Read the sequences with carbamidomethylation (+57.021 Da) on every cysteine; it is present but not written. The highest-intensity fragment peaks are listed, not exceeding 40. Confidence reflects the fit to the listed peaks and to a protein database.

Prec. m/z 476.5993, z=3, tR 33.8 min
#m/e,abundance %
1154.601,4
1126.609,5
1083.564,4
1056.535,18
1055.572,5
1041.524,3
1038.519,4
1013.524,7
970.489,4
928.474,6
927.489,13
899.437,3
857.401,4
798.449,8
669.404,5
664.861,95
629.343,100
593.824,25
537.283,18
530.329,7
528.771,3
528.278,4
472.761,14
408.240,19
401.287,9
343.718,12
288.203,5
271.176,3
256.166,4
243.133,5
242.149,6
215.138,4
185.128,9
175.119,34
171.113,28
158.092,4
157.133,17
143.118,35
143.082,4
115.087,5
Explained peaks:
175.119	y1
288.203	y2
401.287	y3
530.329	y4
343.718	y5++
408.240	y6++
472.761	y7++
537.283	y8++
593.824	y9++
629.343	y10++
664.861	y11++
171.113	b2
242.149	b3
158.092	y1-NH3
271.176	y2-NH3
669.404	y5-NH3
798.449	y6-NH3
927.489	y7-NH3
1056.535	y8-NH3
528.278	y8-H2O++
528.771	y8-NH3++
143.118	a2
115.087	internal AA-CO
143.082	internal AA
157.133	internal AL-CO
185.128	internal AL
215.138	internal LE-CO
243.133	internal LE
256.166	internal AAL
Candidate: VAALEEERELLR (prob. 99%)
Molecular formula: C61H106N18O21
Calculated mass: 1426.7780 Da
Bonds covered: 11 of 11
Neutral mass: 1426.776 Da

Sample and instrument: Conditions of this sample: run type: standard. These are HCD spectra. Origin: chemical peptide synthesis.